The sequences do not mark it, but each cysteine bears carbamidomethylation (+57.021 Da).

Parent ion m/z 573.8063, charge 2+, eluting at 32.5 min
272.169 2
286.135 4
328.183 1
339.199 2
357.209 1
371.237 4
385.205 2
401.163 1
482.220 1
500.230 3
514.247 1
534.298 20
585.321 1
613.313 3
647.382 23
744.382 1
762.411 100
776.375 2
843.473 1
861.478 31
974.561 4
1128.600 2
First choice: GDLVDLYVPR (confident)
Modified residues: none
Error: -8.7 ppm
Cleavages seen: 7 of 9
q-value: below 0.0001
Protein: 40S ribosomal protein S21 (PDIGIT_LOCUS8004, A0A9W4UFA6)
Position in protein: 6-15
Species: Periconia digitata
Observed mass: 1145.598 Da
Stretches of unproven order: G1-D2, P9-R10
Explained peaks:
272.169 2 y2
286.135 4 b3
328.183 1 DLV internal
339.199 2 ?
357.209 1 a4
371.237 4 y3
385.205 2 b4
401.163 1 ?
482.220 1 b5-H2O
500.230 3 b5
514.247 1 ?
534.298 20 y4
585.321 1 a6
613.313 3 b6
647.382 23 y5
744.382 1 ?
762.411 100 y6
776.375 2 b7
843.473 1 ?
861.478 31 y7
974.561 4 y8
1128.600 2 ?

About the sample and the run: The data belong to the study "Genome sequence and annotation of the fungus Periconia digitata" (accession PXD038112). Sample origin: Periconia digitata. Experimental condition: strain: Y3 (CNCM I-4278); material: mycelium. Peptides were generated by digestion with trypsin. Instrument used: timsTOF Pro.